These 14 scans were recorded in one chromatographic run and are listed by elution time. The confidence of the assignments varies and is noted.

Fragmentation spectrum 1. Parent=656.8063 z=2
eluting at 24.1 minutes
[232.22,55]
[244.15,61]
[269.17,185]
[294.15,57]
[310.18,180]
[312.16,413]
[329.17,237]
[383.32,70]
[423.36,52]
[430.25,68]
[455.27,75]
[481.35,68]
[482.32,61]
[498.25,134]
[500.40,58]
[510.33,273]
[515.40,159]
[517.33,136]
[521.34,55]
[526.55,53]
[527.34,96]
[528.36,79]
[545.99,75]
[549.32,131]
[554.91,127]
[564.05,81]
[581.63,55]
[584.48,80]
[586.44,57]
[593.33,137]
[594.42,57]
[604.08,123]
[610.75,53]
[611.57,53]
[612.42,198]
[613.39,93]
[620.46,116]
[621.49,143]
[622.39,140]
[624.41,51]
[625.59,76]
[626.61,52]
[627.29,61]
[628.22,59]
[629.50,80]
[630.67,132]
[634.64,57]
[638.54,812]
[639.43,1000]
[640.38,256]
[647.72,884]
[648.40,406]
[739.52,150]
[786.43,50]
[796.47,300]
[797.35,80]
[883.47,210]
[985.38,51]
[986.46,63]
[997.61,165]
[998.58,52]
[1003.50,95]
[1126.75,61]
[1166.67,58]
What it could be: {"GEENSGTQSIYK": "99%"}
Stretches of unproven order: G1-E2
Fragment annotation: 310.18 (y2); 423.36 (y3); 430.25 (b4); 500.40 (b5-NH3); 510.33 (y4); 517.33 (b5); 554.91 (y10-H2O 2+); 564.05 (y10 2+); 620.46 (y5-H2O); 621.49 (y5-NH3); 638.54 (y5); 647.72 (prec-H2O 2+); 739.52 (y6); 786.43 (b8-NH3); 796.47 (y7); 797.35 (y7 13C); 883.47 (y8); 985.38 (b10-H2O); 986.46 (b10-NH3); 997.61 (y9); 998.58 (y9 13C); 1003.50 (b10); 1126.75 (y10); 1166.67 (b11)

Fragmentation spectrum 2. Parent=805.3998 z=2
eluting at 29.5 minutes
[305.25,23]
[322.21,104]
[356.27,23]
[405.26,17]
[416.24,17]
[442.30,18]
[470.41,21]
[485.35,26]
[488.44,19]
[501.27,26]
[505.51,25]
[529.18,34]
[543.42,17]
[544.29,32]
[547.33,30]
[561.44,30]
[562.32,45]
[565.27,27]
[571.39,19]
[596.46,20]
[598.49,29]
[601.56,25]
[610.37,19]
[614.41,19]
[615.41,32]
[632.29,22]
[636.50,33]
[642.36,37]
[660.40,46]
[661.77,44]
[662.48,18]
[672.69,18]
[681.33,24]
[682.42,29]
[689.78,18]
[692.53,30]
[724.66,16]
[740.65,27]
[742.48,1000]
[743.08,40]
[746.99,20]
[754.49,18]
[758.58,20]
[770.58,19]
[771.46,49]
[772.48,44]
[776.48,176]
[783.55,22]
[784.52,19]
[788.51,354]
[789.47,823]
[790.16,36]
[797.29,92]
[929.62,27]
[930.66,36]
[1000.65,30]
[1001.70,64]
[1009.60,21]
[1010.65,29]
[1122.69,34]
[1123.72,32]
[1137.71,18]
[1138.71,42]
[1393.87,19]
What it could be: {"ASQEH[Carbamidomethyl]AEQAIQAAAK": "20%", "[Carbamidomethyl]-ASQEHAEQAIQAAAK": "15%", "ASQE[Carbamidomethyl]HAEQAIQAAAK": "5%"}
These differ only in where the modification sits.
Fragment annotation (top candidate): 601.56 (y6); 681.33 (b6); 783.55 (y8-NH3); 797.29 (prec-NH3 2+); 929.62 (y9); 1000.65 (y10); 1009.60 (b9); 1122.69 (b10)

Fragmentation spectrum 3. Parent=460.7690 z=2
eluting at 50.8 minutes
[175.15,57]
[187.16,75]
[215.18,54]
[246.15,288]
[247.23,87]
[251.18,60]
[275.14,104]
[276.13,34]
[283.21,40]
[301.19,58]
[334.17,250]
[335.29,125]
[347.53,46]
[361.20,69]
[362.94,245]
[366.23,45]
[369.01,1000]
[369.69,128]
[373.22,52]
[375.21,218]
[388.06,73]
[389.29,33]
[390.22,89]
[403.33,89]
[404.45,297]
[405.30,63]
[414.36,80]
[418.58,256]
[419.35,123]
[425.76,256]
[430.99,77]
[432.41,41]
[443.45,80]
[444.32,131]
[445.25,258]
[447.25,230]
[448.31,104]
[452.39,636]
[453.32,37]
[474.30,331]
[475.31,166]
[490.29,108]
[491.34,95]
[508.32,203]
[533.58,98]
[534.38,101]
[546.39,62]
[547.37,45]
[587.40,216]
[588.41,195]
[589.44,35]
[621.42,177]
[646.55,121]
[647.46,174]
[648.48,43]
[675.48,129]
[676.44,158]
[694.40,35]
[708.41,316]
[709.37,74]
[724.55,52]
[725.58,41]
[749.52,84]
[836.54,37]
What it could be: {"[Delta:H(2)C(2)]-IGHIVEAR": "80%"}
Fragment annotation: 175.15 (y1); 246.15 (y2); 334.17 (b3); 362.94 (y6 2+); 375.21 (y3); 447.25 (b4); 474.30 (y4); 546.39 (b5); 587.40 (y5); 675.48 (b6); 724.55 (y6)

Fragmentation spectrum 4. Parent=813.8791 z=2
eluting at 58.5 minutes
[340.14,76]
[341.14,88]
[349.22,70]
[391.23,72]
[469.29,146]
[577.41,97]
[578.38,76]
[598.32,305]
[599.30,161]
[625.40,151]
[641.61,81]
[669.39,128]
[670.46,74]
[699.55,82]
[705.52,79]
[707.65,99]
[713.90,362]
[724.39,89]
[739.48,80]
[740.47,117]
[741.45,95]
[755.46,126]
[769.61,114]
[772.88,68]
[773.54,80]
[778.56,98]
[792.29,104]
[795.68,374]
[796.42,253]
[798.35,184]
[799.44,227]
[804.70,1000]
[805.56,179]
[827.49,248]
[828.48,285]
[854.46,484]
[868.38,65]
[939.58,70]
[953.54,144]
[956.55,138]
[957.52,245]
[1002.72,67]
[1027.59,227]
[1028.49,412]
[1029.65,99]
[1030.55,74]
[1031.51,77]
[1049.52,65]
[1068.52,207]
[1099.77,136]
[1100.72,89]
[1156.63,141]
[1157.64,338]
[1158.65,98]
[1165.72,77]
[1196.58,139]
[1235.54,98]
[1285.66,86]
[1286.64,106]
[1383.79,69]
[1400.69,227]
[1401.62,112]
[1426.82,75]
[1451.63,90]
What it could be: {"TVTEQDVNN[Deamidated]YLDSK": "60%", "TVTEQDVN[Deamidated]NYLDSK": "40%"}
These differ only in where the modification sits.
Fragment annotation (top candidate): 349.22 (y3); 625.40 (y5); 713.90 (y12 2+); 740.47 (y6); 755.46 (b7-H2O); 773.54 (b7); 804.70 (prec-H2O 2+); 854.46 (y7); 953.54 (y8); 1068.52 (y9); 1165.72 (b10); 1196.58 (y10); 1426.82 (y12)

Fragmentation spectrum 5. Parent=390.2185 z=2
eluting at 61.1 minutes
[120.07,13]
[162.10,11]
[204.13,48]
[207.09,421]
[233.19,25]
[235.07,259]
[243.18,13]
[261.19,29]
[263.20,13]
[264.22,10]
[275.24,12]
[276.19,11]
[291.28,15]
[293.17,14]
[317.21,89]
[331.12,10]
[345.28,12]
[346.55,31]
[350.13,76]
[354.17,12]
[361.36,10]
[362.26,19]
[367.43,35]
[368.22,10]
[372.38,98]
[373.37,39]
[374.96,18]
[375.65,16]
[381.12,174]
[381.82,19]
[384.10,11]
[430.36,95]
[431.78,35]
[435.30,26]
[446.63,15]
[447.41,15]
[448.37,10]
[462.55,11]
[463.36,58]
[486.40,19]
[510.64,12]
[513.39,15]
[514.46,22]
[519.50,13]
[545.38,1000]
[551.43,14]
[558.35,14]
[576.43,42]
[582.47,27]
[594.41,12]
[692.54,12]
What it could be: {"YALDLGK": "90%"}
Stretches of unproven order: Y1-A2, L3-D4, G6-K7
Fragment annotation: 204.13 (y2); 207.09 (a2); 235.07 (b2); 317.21 (y3); 381.12 (prec-H2O 2+); 435.30 (a4); 463.36 (b4); 545.38 (y5); 576.43 (b5)

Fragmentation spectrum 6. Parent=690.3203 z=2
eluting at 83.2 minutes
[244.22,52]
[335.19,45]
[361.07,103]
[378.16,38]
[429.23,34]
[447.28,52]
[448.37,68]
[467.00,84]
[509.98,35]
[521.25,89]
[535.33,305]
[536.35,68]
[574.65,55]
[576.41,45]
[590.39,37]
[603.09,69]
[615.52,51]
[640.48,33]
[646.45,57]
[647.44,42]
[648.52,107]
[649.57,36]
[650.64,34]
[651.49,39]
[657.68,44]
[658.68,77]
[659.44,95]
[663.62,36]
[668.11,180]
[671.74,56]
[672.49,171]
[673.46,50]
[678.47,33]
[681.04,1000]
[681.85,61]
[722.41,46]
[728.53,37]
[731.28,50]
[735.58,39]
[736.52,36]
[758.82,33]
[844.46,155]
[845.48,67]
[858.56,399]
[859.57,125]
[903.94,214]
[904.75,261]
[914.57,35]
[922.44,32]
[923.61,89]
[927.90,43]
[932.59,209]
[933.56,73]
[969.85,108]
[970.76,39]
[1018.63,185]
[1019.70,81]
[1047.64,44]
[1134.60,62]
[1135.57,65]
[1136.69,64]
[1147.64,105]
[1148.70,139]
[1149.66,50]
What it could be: {"C[Carbamidomethyl]AEC[Carbamidomethyl]PLLSLC[Carbamidomethyl]R selected as M+1": "99%"}
Stretches of unproven order: C1-A2, P5-L6, C10-R11
Fragment annotation: 335.19 (y2); 361.07 (b3); 448.37 (y3); 509.98 (y8 2+); 521.25 (b4); 535.33 (y4); 536.35 (y4 13C); 648.52 (y5); 649.57 (y5 13C); 681.04 (prec-H2O 2+); 731.28 (b6); 844.46 (b7); 845.48 (b7 13C); 858.56 (y7); 859.57 (y7 13C); 1018.63 (y8); 1019.70 (y8 13C); 1147.64 (y9)

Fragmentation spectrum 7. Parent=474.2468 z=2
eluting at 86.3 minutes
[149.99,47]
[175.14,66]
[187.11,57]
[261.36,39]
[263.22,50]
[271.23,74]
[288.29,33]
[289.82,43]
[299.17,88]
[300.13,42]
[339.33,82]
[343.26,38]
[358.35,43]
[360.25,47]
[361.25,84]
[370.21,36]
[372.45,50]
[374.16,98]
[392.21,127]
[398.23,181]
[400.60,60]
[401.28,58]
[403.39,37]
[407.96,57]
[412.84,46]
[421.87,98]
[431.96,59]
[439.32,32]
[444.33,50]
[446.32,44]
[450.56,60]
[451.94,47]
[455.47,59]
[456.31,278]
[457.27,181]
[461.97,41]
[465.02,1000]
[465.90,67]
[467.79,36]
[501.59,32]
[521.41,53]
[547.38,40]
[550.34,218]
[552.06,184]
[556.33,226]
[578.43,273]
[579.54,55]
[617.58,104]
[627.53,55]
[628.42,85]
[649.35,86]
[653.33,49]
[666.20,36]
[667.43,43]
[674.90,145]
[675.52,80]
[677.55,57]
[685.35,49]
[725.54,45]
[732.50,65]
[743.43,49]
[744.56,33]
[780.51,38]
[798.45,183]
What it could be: {"GIQVGTEIM": "99%"}
Stretches of unproven order: G1-Q3, G5-T6
Fragment annotation: 149.99 (y1); 263.22 (y2); 271.23 (a3); 299.17 (b3); 374.16 (y3-H2O); 392.21 (y3); 398.23 (b4); 465.02 (prec-H2O 2+); 550.34 (y5); 556.33 (b6); 649.35 (y6); 667.43 (b7-H2O); 685.35 (b7); 780.51 (b8-H2O); 798.45 (b8)

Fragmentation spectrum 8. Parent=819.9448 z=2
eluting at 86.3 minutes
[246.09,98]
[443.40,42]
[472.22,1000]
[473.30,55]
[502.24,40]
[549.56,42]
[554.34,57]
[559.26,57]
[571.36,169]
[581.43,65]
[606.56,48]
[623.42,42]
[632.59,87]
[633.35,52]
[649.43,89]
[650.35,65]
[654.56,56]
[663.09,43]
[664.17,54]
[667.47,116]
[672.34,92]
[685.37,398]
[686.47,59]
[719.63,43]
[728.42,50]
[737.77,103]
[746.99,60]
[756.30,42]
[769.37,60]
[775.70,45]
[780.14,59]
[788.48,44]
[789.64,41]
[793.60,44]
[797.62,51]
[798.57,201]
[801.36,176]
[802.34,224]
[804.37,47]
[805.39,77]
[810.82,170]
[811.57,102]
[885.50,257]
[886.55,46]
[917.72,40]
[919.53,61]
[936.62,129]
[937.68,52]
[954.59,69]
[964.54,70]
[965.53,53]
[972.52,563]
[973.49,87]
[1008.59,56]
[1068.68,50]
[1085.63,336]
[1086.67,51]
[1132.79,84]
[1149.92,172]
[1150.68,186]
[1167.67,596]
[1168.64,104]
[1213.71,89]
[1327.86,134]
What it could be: {"TPLNQLSSINVPEAR": "99%"}
Stretches of unproven order: P2-L3, P12-E13, A14-R15
Fragment annotation: 246.09 (y2); 443.40 (y8 2+); 472.22 (y4); 473.30 (y4 13C); 571.36 (y5); 649.43 (b6-H2O); 667.47 (b6); 685.37 (y6); 686.47 (y6 13C); 769.37 (y14 2+); 798.57 (y7); 810.82 (prec-H2O 2+); 885.50 (y8); 886.55 (y8 13C); 936.62 (b9-H2O); 937.68 (b9-H2O 13C); 972.52 (y9); 973.49 (y9 13C); 1085.63 (y10); 1086.67 (y10 13C); 1150.68 (b11-NH3); 1167.67 (b11); 1168.64 (b11 13C); 1213.71 (y11); 1327.86 (y12)

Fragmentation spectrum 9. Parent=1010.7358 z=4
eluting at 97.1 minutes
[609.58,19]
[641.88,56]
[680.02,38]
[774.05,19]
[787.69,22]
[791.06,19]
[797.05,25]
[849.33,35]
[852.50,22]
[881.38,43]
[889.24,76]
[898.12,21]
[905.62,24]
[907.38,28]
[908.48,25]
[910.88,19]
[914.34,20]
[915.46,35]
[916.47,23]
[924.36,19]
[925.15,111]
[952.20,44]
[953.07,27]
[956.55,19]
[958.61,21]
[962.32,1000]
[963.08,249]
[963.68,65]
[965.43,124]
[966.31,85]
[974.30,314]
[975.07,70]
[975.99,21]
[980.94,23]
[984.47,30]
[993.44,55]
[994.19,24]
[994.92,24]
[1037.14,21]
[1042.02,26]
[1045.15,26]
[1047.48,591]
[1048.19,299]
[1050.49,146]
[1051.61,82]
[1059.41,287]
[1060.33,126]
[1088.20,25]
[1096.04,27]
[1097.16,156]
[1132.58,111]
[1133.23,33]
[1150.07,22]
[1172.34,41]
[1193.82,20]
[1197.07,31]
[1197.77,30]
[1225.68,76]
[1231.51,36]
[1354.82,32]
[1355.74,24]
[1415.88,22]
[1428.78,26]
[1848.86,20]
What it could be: {"YWNQYPHQTLTASGEAVGLPEGQMGN[Deamidated]SEVGHLNIGAGR": "45%", "YWNQYPHQTLTASGEAVGLPEGQMGNSEVGHLN[Deamidated]IGAGR": "25%", "YWNQYPHQTLTASGEAVGLPEGQ[Deamidated]MGNSEVGHLNIGAGR": "15%"}
These differ only in where the modification sits.
Fragment annotation (top candidate): 852.50 (b6); 962.32 (y19 2+); 974.30 (b17 2+); 993.44 (y10); 1047.48 (y21 2+); 1050.49 (b19-NH3 2+ or b19-H2O 2+); 1059.41 (b19 2+); 1097.16 (y22 2+); 1132.58 (y23 2+); 1172.34 (b21 2+); 1197.07 (y24 2+); 1225.68 (y25 2+)

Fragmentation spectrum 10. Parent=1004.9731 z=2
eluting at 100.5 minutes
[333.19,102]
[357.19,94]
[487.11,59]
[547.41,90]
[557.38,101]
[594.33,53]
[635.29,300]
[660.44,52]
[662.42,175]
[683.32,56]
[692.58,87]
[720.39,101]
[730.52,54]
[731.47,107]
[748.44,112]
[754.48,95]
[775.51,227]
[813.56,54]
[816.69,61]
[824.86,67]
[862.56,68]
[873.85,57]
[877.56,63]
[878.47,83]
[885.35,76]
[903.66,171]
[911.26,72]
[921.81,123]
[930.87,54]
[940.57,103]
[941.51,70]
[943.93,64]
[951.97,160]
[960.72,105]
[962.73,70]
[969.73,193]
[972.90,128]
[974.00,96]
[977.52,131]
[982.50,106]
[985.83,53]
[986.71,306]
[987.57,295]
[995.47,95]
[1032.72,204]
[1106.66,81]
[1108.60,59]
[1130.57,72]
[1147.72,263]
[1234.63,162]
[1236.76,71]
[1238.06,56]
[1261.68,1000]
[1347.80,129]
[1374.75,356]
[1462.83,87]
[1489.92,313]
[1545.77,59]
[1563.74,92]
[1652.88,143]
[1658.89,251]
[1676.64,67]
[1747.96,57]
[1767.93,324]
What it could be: {"[Carbamidomethyl]-LADYDINDEQLDTIADK": "70%"}
Fragment annotation: 333.19 (y3); 357.19 (b3); 547.41 (y5); 635.29 (b5); 662.42 (y6); 720.39 (a6); 730.52 (b6-H2O); 731.47 (b6-NH3); 748.44 (b6); 775.51 (y7); 862.56 (b7); 903.66 (y8); 977.52 (b8); 1032.72 (y9); 1106.66 (b9); 1130.57 (y10-NH3); 1147.72 (y10); 1234.63 (b10); 1261.68 (y11); 1347.80 (b11); 1374.75 (y12); 1462.83 (b12); 1489.92 (y13); 1545.77 (b13-H2O); 1563.74 (b13); 1652.88 (y14); 1658.89 (b14-H2O); 1747.96 (b15); 1767.93 (y15)

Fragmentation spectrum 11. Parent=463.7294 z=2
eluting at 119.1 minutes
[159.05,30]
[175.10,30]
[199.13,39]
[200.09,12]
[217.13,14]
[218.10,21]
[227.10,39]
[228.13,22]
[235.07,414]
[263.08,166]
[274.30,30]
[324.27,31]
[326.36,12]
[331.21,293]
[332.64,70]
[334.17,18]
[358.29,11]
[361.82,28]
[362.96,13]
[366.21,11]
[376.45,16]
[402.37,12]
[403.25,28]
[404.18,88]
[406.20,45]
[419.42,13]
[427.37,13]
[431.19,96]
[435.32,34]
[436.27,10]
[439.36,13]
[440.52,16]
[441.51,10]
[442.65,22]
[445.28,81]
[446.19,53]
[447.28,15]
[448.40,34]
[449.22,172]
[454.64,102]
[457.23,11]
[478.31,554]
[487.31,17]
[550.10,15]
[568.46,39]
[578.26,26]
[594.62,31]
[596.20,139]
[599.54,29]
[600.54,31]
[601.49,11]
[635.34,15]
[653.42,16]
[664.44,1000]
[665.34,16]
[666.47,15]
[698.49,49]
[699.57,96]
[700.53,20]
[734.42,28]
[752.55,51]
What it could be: {"N[Deamidated]FWFGVR": "99%"}
Stretches of unproven order: none
Fragment annotation: 159.05 (immonium W); 175.10 (y1); 235.07 (a2); 263.08 (b2); 274.30 (y2); 331.21 (y3); 406.20 (y6 2+); 431.19 (b3-H2O); 449.22 (b3); 454.64 (prec-H2O 2+); 478.31 (y4); 578.26 (b4-H2O); 596.20 (b4); 664.44 (y5); 665.34 (y5 13C); 734.42 (b6-H2O); 752.55 (b6)

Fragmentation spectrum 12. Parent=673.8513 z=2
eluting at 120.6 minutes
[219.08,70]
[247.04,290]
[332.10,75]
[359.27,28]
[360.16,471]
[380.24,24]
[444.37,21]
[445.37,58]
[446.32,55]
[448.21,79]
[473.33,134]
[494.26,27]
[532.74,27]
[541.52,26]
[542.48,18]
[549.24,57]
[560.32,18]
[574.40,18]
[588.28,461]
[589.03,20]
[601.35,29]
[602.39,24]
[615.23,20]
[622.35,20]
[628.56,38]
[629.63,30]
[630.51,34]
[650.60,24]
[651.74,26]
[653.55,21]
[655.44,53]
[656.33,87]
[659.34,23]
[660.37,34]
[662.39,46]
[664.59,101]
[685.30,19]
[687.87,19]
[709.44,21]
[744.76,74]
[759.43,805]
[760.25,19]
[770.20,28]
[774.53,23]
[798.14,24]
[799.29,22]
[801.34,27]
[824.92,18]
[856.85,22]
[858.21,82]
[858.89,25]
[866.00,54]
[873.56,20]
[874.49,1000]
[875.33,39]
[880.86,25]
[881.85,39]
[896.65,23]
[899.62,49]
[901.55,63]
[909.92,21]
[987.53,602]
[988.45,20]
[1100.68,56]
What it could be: {"[Delta:H(2)C(2)]-YGIIDPLTSEGR": "90%"}
Stretches of unproven order: Y1-G2, S9-R12
Fragment annotation: 219.08 (a2); 247.04 (b2); 360.16 (b3); 380.24 (y7 2+); 445.37 (a4); 448.21 (y4); 473.33 (b4); 494.26 (y9 2+); 549.24 (y5); 588.28 (b5); 662.39 (y6); 664.59 (prec-H2O 2+); 685.30 (b6); 759.43 (y7); 760.25 (y7 13C); 874.49 (y8); 875.33 (y8 13C); 899.62 (b8); 987.53 (y9); 988.45 (y9 13C); 1100.68 (y10)

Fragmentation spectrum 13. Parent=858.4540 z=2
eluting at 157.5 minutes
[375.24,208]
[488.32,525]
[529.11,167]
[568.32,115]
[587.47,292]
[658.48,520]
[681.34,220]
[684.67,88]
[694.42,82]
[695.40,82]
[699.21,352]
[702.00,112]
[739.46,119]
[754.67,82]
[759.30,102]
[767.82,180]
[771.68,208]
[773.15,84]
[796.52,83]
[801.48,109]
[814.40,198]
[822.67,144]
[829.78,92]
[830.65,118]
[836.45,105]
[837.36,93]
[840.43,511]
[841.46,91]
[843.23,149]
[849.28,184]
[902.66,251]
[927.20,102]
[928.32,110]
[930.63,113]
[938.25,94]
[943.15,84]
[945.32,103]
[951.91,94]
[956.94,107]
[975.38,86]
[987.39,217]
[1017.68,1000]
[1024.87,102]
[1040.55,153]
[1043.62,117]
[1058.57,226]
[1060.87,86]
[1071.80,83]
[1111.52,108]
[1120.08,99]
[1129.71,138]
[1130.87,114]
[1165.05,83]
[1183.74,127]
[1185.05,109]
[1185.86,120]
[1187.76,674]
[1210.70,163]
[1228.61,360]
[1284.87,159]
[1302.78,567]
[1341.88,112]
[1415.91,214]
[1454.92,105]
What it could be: {"N[Deamidated]GGALDGIDMLAVLLSR": "95%"}
Stretches of unproven order: N1-A4, G7-I8, S16-R17
Fragment annotation: 375.24 (y3); 488.32 (y4); 568.32 (b7-H2O); 587.47 (y5); 658.48 (y6); 681.34 (b8-H2O); 771.68 (y7); 814.40 (b9); 902.66 (y8); 945.32 (b10); 1017.68 (y9); 1040.55 (b11-H2O); 1058.57 (b11); 1111.52 (b12-H2O); 1129.71 (b12); 1187.76 (y11); 1210.70 (b13-H2O); 1228.61 (b13); 1302.78 (y12); 1341.88 (b14); 1415.91 (y13); 1454.92 (b15)

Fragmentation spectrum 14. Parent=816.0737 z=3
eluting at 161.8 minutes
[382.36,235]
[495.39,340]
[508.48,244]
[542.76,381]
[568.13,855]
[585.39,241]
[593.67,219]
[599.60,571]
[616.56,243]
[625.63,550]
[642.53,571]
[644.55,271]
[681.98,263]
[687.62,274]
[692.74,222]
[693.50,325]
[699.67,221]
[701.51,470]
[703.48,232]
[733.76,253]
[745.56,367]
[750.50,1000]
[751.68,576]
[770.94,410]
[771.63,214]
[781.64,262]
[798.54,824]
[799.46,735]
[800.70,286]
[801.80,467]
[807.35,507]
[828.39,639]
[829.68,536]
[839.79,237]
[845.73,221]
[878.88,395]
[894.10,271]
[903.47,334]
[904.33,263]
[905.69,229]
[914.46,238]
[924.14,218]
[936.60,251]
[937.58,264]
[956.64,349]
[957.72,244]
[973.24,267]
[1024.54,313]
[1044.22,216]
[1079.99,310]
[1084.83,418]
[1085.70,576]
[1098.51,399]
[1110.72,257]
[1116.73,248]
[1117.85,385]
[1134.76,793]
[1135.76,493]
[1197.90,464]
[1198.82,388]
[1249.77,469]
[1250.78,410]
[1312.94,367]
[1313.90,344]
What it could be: {"[Delta:H(2)C(2)]-LLELFWQQIDPTDAGGQFADR": "85%"}
Stretches of unproven order: L1-E3, W6-Q7, P11-T12, D13-A14, G16-Q17, F18-R21
Fragment annotation: 382.36 (b3); 495.39 (b4); 508.48 (y4); 568.13 (y11 2+); 616.56 (y12-H2O 2+); 625.63 (y12 2+); 642.53 (b5); 681.98 (y13 2+); 693.50 (y6); 750.50 (y7); 751.68 (y7 13C); 894.10 (y16-H2O 2+); 936.60 (y9); 956.64 (b7); 957.72 (b7 13C); 1084.83 (b8); 1116.73 (y11-H2O); 1134.76 (y11); 1135.76 (y11 13C); 1197.90 (b9); 1198.82 (b9 13C); 1249.77 (y12); 1250.78 (y12 13C); 1312.94 (b10); 1313.90 (b10 13C)

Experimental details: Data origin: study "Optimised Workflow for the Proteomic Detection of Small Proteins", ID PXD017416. Biological source: Bacillus subtilis subsp. subtilis str. 168. The sample: strain: 168 trp+; material: cells; extract: trypsin digest; method: LTQ Orbitrap Elite, CID. Digestion: trypsin. MS/MS fragmentation: CID. Fragment m/z values are accurate only to about 0.5.